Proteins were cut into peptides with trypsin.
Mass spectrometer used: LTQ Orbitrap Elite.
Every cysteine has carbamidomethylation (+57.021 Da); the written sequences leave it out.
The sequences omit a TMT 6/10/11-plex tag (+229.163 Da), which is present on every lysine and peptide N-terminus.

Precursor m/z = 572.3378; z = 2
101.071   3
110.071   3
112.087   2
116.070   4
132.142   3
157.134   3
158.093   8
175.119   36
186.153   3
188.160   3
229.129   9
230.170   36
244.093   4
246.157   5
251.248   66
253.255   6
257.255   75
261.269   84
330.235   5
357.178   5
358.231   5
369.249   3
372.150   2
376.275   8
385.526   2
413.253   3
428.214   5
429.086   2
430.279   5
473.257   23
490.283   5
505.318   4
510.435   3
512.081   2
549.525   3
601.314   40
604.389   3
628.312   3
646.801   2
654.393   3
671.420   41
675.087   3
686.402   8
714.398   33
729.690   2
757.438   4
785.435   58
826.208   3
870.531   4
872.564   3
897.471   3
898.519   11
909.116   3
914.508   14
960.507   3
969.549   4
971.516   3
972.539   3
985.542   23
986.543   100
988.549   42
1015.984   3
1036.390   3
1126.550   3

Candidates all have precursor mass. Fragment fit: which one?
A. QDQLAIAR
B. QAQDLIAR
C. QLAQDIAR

Candidate A.

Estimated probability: 99%
Assignments: y1 175.119 | y2 246.157 | y4 430.279 | y6 671.420 | b1 358.231 | b2 473.257 | b3 601.314 | b4 714.398 | b5 785.435 | b6 898.519 | b7 969.549 | y1-17 158.093 | y2-17 229.129 | y4-17 413.253 | y6-17 654.393 | a1 330.235 | a4 686.402 | a5 757.438 | int DQL 357.178 | int LAIA 369.249 | int DQLA 428.214 | imm(Q) 101.071 | imm(R-17) 112.087 | cleaved tag 230.170